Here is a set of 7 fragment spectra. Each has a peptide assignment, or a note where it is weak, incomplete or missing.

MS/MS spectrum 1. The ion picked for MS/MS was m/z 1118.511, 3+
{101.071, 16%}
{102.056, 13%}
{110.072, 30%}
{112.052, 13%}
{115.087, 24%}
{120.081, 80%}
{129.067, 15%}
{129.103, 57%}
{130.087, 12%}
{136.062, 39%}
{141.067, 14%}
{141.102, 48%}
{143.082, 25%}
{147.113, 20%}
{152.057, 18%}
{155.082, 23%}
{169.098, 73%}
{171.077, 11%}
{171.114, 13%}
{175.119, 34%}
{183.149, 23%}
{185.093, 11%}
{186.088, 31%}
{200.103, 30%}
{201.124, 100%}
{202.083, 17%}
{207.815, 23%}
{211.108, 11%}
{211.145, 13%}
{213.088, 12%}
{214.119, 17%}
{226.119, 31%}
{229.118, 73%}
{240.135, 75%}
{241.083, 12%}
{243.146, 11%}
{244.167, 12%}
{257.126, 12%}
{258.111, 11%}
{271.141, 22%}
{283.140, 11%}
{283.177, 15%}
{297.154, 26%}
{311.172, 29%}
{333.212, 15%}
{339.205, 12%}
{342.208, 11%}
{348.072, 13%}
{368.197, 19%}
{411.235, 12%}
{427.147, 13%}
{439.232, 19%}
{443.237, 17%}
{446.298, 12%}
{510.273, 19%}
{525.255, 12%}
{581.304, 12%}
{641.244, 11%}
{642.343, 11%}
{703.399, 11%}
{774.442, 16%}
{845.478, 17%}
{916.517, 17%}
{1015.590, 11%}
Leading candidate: unidentified
Observed mass: 3352.511 Da

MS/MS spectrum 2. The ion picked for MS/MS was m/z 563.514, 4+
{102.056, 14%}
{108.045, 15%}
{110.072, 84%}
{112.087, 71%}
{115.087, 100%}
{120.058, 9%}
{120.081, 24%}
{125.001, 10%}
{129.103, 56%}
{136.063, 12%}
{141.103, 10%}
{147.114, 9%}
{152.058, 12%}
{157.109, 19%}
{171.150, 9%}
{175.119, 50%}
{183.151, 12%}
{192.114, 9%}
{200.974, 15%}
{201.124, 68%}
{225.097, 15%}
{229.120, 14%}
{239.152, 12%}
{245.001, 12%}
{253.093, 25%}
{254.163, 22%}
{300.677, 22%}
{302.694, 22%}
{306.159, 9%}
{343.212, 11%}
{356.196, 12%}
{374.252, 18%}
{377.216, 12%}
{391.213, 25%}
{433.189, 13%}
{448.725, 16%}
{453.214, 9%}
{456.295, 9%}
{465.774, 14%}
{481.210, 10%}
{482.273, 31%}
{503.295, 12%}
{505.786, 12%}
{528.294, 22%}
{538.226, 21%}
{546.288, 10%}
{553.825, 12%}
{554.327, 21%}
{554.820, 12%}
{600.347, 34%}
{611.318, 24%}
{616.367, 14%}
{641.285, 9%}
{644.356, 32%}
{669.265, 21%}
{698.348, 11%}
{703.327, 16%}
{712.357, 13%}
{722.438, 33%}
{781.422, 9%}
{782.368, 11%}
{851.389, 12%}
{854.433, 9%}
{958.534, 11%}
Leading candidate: RPLDESSS(+79.97)PSRNDQPEAKR via the M+2 peak - 60% or RPLDESS(+79.97)SPSRNDQPEAKR via the M+2 peak - 15% or RPLDESSSPS(+79.97)RNDQPEAKR via the M+2 peak - 10%
Protein match: KH domain RNA binding protein (NCU09237, Q7SCU3); Position in protein: 13-31; Observed mass: 2250.027 Da (M+2 peak)
Identified fragments (top candidate):
{102.056, 14%} immonium E
{108.045, 15%} unknown
{110.072, 84%} unknown
{112.087, 71%} immonium R-NH3
{115.087, 100%} unknown
{120.058, 9%} unknown
{120.081, 24%} unknown
{125.001, 10%} unknown
{129.103, 56%} unknown
{136.063, 12%} unknown
{141.103, 10%} unknown
{147.114, 9%} unknown
{152.058, 12%} unknown
{157.109, 19%} y1-H2O
{171.150, 9%} unknown
{175.119, 50%} y1
{183.151, 12%} unknown
{192.114, 9%} unknown
{200.974, 15%} unknown
{201.124, 68%} unknown
{225.097, 15%} unknown
{229.120, 14%} unknown
{239.152, 12%} unknown
{245.001, 12%} unknown
{253.093, 25%} unknown
{254.163, 22%} b2
{300.677, 22%} y5++
{302.694, 22%} unknown
{306.159, 9%} b5++
{343.212, 11%} unknown
{356.196, 12%} y6-NH3++
{374.252, 18%} y3
{377.216, 12%} unknown
{391.213, 25%} unknown
{433.189, 13%} unknown
{448.725, 16%} unknown
{453.214, 9%} unknown
{456.295, 9%} unknown
{465.774, 14%} unknown
{481.210, 10%} unknown
{482.273, 31%} b4
{503.295, 12%} y4
{505.786, 12%} unknown
{528.294, 22%} unknown
{538.226, 21%} unknown
{546.288, 10%} unknown
{553.825, 12%} unknown
{554.327, 21%} unknown
{554.820, 12%} unknown
{600.347, 34%} y5
{611.318, 24%} b5
{616.367, 14%} unknown
{641.285, 9%} unknown
{644.356, 32%} unknown
{669.265, 21%} unknown
{698.348, 11%} b6
{703.327, 16%} unknown
{712.357, 13%} unknown
{722.438, 33%} unknown
{781.422, 9%} unknown
{782.368, 11%} unknown
{851.389, 12%} unknown
{854.433, 9%} unknown
{958.534, 11%} unknown

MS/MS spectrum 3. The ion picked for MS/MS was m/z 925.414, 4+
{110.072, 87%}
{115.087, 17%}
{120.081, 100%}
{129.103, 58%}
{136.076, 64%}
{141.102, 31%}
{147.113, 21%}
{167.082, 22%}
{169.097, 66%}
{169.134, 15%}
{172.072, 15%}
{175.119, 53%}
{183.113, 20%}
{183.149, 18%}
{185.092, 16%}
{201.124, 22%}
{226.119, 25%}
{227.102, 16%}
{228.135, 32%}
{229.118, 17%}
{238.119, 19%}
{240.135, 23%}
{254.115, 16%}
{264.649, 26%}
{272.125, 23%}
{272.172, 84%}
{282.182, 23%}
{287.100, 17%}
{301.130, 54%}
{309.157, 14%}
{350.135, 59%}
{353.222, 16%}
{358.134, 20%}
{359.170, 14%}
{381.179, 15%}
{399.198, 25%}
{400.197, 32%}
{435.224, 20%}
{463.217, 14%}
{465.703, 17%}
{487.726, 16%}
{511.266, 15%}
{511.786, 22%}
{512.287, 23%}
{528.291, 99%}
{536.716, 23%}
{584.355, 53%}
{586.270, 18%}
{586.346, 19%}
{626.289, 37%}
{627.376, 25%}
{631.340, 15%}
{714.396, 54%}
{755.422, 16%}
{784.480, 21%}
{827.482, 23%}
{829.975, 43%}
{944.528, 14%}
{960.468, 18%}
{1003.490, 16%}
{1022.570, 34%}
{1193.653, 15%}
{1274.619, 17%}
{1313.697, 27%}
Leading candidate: DSRPTS(+79.97)PHNVSS(+79.97)PVTYRPMDPQNFLSVPGAAGR via the M+1 peak - 40% or DSRPT(+79.97)SPHNVSS(+79.97)PVTYRPMDPQNFLSVPGAAGR via the M+1 peak - 10% or DSRPTS(+79.97)PHNVS(+79.97)SPVTYRPMDPQNFLSVPGAAGR via the M+1 peak - 10% or DSRPTS(+79.97)PHNVS(+79.97)SPVTYRPMDPQN(+0.98)FLSVPGAAGR - 5%
Observed mass: 3697.627 Da (M+1 peak)
Identified fragments (top candidate):
{110.072, 87%} immonium H
{115.087, 17%} unknown
{120.081, 100%} immonium F
{129.103, 58%} unknown
{136.076, 64%} immonium Y
{141.102, 31%} unknown
{147.113, 21%} unknown
{167.082, 22%} unknown
{169.097, 66%} unknown
{169.134, 15%} unknown
{172.072, 15%} unknown
{175.119, 53%} y1
{183.113, 20%} unknown
{183.149, 18%} unknown
{185.092, 16%} unknown
{201.124, 22%} unknown
{226.119, 25%} internal-PGA
{227.102, 16%} unknown
{228.135, 32%} unknown
{229.118, 17%} unknown
{238.119, 19%} unknown
{240.135, 23%} unknown
{254.115, 16%} unknown
{264.649, 26%} y6++
{272.125, 23%} unknown
{272.172, 84%} unknown
{282.182, 23%} unknown
{287.100, 17%} unknown
{301.130, 54%} unknown
{309.157, 14%} unknown
{350.135, 59%} unknown
{353.222, 16%} unknown
{358.134, 20%} unknown
{359.170, 14%} b3
{381.179, 15%} unknown
{399.198, 25%} unknown
{400.197, 32%} unknown
{435.224, 20%} unknown
{463.217, 14%} unknown
{465.703, 17%} unknown
{487.726, 16%} b9-H3PO4++
{511.266, 15%} y6-NH3
{511.786, 22%} unknown
{512.287, 23%} unknown
{528.291, 99%} y6
{536.716, 23%} b9++
{584.355, 53%} unknown
{586.270, 18%} unknown
{586.346, 19%} unknown
{626.289, 37%} b6-H3PO4
{627.376, 25%} unknown
{631.340, 15%} unknown
{714.396, 54%} y8
{755.422, 16%} unknown
{784.480, 21%} unknown
{827.482, 23%} y9
{829.975, 43%} unknown
{944.528, 14%} unknown
{960.468, 18%} unknown
{1003.490, 16%} unknown
{1022.570, 34%} unknown
{1193.653, 15%} unknown
{1274.619, 17%} unknown
{1313.697, 27%} y13

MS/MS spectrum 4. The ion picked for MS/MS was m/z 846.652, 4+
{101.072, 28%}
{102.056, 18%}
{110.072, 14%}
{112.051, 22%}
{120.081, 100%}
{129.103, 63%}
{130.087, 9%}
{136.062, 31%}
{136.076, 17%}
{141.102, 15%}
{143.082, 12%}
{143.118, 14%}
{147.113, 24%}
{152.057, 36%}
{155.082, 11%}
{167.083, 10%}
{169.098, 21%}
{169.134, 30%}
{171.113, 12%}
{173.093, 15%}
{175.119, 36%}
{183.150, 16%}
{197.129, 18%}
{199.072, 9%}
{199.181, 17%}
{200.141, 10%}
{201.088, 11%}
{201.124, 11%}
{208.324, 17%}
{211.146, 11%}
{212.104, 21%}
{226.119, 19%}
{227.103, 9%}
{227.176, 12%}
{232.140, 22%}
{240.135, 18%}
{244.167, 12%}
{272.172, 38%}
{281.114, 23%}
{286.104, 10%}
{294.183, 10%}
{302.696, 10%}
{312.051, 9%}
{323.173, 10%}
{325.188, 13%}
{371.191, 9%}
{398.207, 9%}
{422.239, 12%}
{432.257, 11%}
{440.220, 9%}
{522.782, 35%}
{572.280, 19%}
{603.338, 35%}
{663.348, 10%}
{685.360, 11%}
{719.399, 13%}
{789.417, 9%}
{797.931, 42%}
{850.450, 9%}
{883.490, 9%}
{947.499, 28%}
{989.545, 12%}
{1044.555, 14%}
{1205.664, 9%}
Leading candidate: LLQGS(+79.97)SDDAGDGSESEIAKPVSNPPMSSILGSR via the M+2 peak - 15% or LLQGSS(+79.97)DDAGDGSESEIAKPVSNPPMSSILGSR via the M+2 peak - 15% or LLQGSSDDAGDGSES(+79.97)EIAKPVSNPPMSSILGSR via the M+2 peak - 10% or LLQGSSDDAGDGS(+79.97)ESEIAKPVSNPPMSSILGSR via the M+2 peak - 10%
Observed mass: 3382.579 Da (M+2 peak)
Identified fragments (top candidate):
{101.072, 28%} immonium Q
{102.056, 18%} immonium E
{110.072, 14%} unknown
{112.051, 22%} unknown
{120.081, 100%} unknown
{129.103, 63%} unknown
{130.087, 9%} unknown
{136.062, 31%} unknown
{136.076, 17%} unknown
{141.102, 15%} unknown
{143.082, 12%} unknown
{143.118, 14%} unknown
{147.113, 24%} unknown
{152.057, 36%} unknown
{155.082, 11%} unknown
{167.083, 10%} unknown
{169.098, 21%} unknown
{169.134, 30%} unknown
{171.113, 12%} unknown
{173.093, 15%} unknown
{175.119, 36%} y1
{183.150, 16%} unknown
{197.129, 18%} unknown
{199.072, 9%} unknown
{199.181, 17%} a2
{200.141, 10%} unknown
{201.088, 11%} unknown
{201.124, 11%} unknown
{208.324, 17%} unknown
{211.146, 11%} unknown
{212.104, 21%} unknown
{226.119, 19%} unknown
{227.103, 9%} unknown
{227.176, 12%} b2
{232.140, 22%} unknown
{240.135, 18%} unknown
{244.167, 12%} unknown
{272.172, 38%} unknown
{281.114, 23%} unknown
{286.104, 10%} unknown
{294.183, 10%} unknown
{302.696, 10%} unknown
{312.051, 9%} unknown
{323.173, 10%} unknown
{325.188, 13%} unknown
{371.191, 9%} unknown
{398.207, 9%} unknown
{422.239, 12%} unknown
{432.257, 11%} y4
{440.220, 9%} unknown
{522.782, 35%} y10++
{572.280, 19%} unknown
{603.338, 35%} unknown
{663.348, 10%} unknown
{685.360, 11%} unknown
{719.399, 13%} y7
{789.417, 9%} unknown
{797.931, 42%} unknown
{850.450, 9%} y8
{883.490, 9%} unknown
{947.499, 28%} y9
{989.545, 12%} unknown
{1044.555, 14%} y10
{1205.664, 9%} unknown

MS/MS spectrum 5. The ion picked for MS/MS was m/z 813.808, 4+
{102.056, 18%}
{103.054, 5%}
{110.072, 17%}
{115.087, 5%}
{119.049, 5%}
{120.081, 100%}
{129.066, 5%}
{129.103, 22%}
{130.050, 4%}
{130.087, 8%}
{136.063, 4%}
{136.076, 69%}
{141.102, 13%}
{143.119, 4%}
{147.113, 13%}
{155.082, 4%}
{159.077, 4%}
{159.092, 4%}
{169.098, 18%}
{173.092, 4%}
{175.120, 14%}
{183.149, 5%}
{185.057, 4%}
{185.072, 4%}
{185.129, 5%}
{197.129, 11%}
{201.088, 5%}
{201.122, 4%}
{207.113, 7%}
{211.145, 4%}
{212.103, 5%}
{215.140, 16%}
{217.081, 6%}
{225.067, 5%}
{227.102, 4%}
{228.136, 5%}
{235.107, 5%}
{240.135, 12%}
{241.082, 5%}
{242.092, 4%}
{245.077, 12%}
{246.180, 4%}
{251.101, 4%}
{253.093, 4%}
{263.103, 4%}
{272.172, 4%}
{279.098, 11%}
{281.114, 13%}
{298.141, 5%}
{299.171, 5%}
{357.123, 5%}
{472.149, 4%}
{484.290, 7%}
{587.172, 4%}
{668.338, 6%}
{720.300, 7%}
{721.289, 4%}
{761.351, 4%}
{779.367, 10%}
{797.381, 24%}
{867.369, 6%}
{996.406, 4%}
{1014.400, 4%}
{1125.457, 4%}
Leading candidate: EINEHDFEEAYDEFDDDGWES(+79.97)DHTVK via the M+1 peak - 55%
Observed mass: 3251.203 Da (M+1 peak)
Identified fragments:
{102.056, 18%} a1
{103.054, 5%} unknown
{110.072, 17%} immonium H
{115.087, 5%} unknown
{119.049, 5%} unknown
{120.081, 100%} immonium F
{129.066, 5%} unknown
{129.103, 22%} y1-H2O
{130.050, 4%} unknown
{130.087, 8%} y1-NH3
{136.063, 4%} unknown
{136.076, 69%} immonium Y
{141.102, 13%} unknown
{143.119, 4%} unknown
{147.113, 13%} y1
{155.082, 4%} unknown
{159.077, 4%} unknown
{159.092, 4%} immonium W
{169.098, 18%} unknown
{173.092, 4%} internal-EA-CO
{175.120, 14%} unknown
{183.149, 5%} unknown
{185.057, 4%} unknown
{185.072, 4%} unknown
{185.129, 5%} unknown
{197.129, 11%} unknown
{201.088, 5%} internal-EA
{201.122, 4%} internal-TV
{207.113, 7%} internal-AY-CO
{211.145, 4%} unknown
{212.103, 5%} unknown
{215.140, 16%} a2
{217.081, 6%} internal-DE-CO
{225.067, 5%} unknown
{227.102, 4%} unknown
{228.136, 5%} internal-IN
{235.107, 5%} internal-AY
{240.135, 12%} unknown
{241.082, 5%} unknown
{242.092, 4%} unknown
{245.077, 12%} internal-DE
{246.180, 4%} y2
{251.101, 4%} internal-YD-CO
{253.093, 4%} internal-HD
{263.103, 4%} internal-DF
{272.172, 4%} unknown
{279.098, 11%} internal-YD
{281.114, 13%} unknown
{298.141, 5%} unknown
{299.171, 5%} unknown
{357.123, 5%} unknown
{472.149, 4%} unknown
{484.290, 7%} y4
{587.172, 4%} unknown
{668.338, 6%} y6-H3PO4
{720.300, 7%} b6-H2O
{721.289, 4%} b6-NH3
{761.351, 4%} unknown
{779.367, 10%} unknown
{797.381, 24%} y7-H3PO4
{867.369, 6%} b7-H2O
{996.406, 4%} b8-H2O
{1014.400, 4%} b8
{1125.457, 4%} b9-H2O

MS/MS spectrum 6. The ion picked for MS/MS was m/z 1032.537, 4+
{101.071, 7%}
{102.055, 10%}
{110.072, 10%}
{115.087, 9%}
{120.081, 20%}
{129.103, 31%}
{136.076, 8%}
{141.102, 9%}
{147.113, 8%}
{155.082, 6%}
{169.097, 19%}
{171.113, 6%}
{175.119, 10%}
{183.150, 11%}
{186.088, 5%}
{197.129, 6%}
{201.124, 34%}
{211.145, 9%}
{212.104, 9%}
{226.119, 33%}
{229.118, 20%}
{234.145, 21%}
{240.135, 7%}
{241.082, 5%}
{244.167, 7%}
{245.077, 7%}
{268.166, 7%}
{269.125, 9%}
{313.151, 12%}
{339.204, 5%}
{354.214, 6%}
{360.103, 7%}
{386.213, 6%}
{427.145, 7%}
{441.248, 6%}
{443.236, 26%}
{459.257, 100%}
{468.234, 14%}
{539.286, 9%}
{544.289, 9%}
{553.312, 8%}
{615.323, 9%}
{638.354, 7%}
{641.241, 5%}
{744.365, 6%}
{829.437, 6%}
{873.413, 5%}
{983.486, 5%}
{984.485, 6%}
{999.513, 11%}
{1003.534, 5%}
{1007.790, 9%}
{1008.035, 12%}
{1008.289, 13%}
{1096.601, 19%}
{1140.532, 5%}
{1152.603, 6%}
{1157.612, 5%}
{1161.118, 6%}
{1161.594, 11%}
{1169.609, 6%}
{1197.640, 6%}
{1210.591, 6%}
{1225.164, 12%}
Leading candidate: ARGNS(+79.97)TASTTLPIQQRPATATTNKPNGITPAVAEAVPQSK via the M+2 peak - 20% or ARGNSTAS(+79.97)TTLPIQQRPATATTNKPNGITPAVAEAVPQSK via the M+2 peak - 10% or ARGNSTAST(+79.97)TLPIQQRPATATTNKPNGITPAVAEAVPQSK via the M+2 peak - 5% or ARGNSTASTT(+79.97)LPIQQRPATATTNKPNGITPAVAEAVPQSK via the M+2 peak - 5%
Observed mass: 4126.119 Da (M+2 peak)
Identified fragments (top candidate):
{101.071, 7%} immonium Q
{102.055, 10%} immonium E
{110.072, 10%} unknown
{115.087, 9%} unknown
{120.081, 20%} unknown
{129.103, 31%} y1-H2O
{136.076, 8%} unknown
{141.102, 9%} unknown
{147.113, 8%} y1
{155.082, 6%} unknown
{169.097, 19%} unknown
{171.113, 6%} unknown
{175.119, 10%} unknown
{183.150, 11%} unknown
{186.088, 5%} unknown
{197.129, 6%} unknown
{201.124, 34%} unknown
{211.145, 9%} unknown
{212.104, 9%} unknown
{226.119, 33%} unknown
{229.118, 20%} unknown
{234.145, 21%} y2
{240.135, 7%} unknown
{241.082, 5%} unknown
{244.167, 7%} unknown
{245.077, 7%} unknown
{268.166, 7%} internal-PAV
{269.125, 9%} internal-PNG
{313.151, 12%} internal-PQS
{339.204, 5%} internal-PIQ
{354.214, 6%} unknown
{360.103, 7%} unknown
{386.213, 6%} unknown
{427.145, 7%} unknown
{441.248, 6%} y4-H2O
{443.236, 26%} unknown
{459.257, 100%} y4
{468.234, 14%} b5-H3PO4
{539.286, 9%} internal-PAVAEA
{544.289, 9%} unknown
{553.312, 8%} unknown
{615.323, 9%} unknown
{638.354, 7%} unknown
{641.241, 5%} unknown
{744.365, 6%} unknown
{829.437, 6%} y8
{873.413, 5%} b16-NH3++
{983.486, 5%} unknown
{984.485, 6%} unknown
{999.513, 11%} unknown
{1003.534, 5%} y20-NH3++
{1007.790, 9%} unknown
{1008.035, 12%} unknown
{1008.289, 13%} unknown
{1096.601, 19%} y11
{1140.532, 5%} unknown
{1152.603, 6%} unknown
{1157.612, 5%} unknown
{1161.118, 6%} unknown
{1161.594, 11%} unknown
{1169.609, 6%} unknown
{1197.640, 6%} y12
{1210.591, 6%} unknown
{1225.164, 12%} unknown

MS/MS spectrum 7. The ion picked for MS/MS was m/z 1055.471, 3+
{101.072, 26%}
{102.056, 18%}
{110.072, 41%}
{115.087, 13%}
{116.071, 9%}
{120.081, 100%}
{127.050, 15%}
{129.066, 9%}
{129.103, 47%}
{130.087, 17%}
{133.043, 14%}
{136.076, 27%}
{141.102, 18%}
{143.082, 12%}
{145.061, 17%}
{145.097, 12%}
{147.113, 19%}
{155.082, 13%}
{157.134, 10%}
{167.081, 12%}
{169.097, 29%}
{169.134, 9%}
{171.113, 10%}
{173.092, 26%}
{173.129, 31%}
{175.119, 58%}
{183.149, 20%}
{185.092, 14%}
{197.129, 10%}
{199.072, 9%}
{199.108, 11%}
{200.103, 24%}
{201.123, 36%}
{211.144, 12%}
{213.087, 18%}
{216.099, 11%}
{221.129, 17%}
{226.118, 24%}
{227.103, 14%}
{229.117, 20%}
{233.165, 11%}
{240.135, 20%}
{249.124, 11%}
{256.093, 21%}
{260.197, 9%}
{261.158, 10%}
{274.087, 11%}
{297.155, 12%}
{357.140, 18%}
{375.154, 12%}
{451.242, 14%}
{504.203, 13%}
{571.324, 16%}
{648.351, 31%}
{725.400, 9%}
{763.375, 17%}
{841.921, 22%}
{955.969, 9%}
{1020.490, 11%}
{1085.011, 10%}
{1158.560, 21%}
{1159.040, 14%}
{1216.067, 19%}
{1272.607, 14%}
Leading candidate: GSETFLDFEELDLESHRLS(+79.97)DDVATMAR via the M+1 peak - 50% or GSETFLDFEELDLES(+79.97)HRLSDDVATMAR via the M+1 peak - 40%
Protein match: Ras guanyl-nucleotide exchange factor RasGEF (NCU01782, Q7RYJ8); Position in protein: 567-593; Observed mass: 3163.391 Da (M+1 peak)
Identified fragments (top candidate):
{101.072, 26%} unknown
{102.056, 18%} immonium E
{110.072, 41%} immonium H
{115.087, 13%} unknown
{116.071, 9%} unknown
{120.081, 100%} immonium F
{127.050, 15%} b2-H2O
{129.066, 9%} unknown
{129.103, 47%} unknown
{130.087, 17%} unknown
{133.043, 14%} unknown
{136.076, 27%} unknown
{141.102, 18%} unknown
{143.082, 12%} unknown
{145.061, 17%} b2
{145.097, 12%} unknown
{147.113, 19%} unknown
{155.082, 13%} unknown
{157.134, 10%} unknown
{167.081, 12%} unknown
{169.097, 29%} unknown
{169.134, 9%} unknown
{171.113, 10%} unknown
{173.092, 26%} unknown
{173.129, 31%} unknown
{175.119, 58%} y1
{183.149, 20%} unknown
{185.092, 14%} unknown
{197.129, 10%} unknown
{199.072, 9%} unknown
{199.108, 11%} unknown
{200.103, 24%} unknown
{201.123, 36%} unknown
{211.144, 12%} unknown
{213.087, 18%} unknown
{216.099, 11%} unknown
{221.129, 17%} unknown
{226.118, 24%} unknown
{227.103, 14%} unknown
{229.117, 20%} unknown
{233.165, 11%} unknown
{240.135, 20%} unknown
{249.124, 11%} unknown
{256.093, 21%} b3-H2O
{260.197, 9%} unknown
{261.158, 10%} unknown
{274.087, 11%} unknown
{297.155, 12%} unknown
{357.140, 18%} b4-H2O
{375.154, 12%} b4
{451.242, 14%} unknown
{504.203, 13%} unknown
{571.324, 16%} unknown
{648.351, 31%} y6
{725.400, 9%} unknown
{763.375, 17%} y7
{841.921, 22%} y15-H3PO4++
{955.969, 9%} y17-H3PO4++
{1020.490, 11%} y18-H3PO4++
{1085.011, 10%} y19-H3PO4++
{1158.560, 21%} y20-H3PO4++
{1159.040, 14%} unknown
{1216.067, 19%} y21-H3PO4++
{1272.607, 14%} y22-H3PO4++

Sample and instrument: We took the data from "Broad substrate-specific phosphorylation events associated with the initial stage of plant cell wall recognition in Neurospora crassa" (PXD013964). The biological material was derived from Neurospora crassa. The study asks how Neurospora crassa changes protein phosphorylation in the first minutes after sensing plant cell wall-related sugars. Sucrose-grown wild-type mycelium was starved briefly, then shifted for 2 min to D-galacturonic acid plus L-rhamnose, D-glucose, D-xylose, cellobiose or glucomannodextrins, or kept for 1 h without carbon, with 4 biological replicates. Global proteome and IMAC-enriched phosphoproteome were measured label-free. Digestion was done with trypsin. The spectra were recorded on Q Exactive.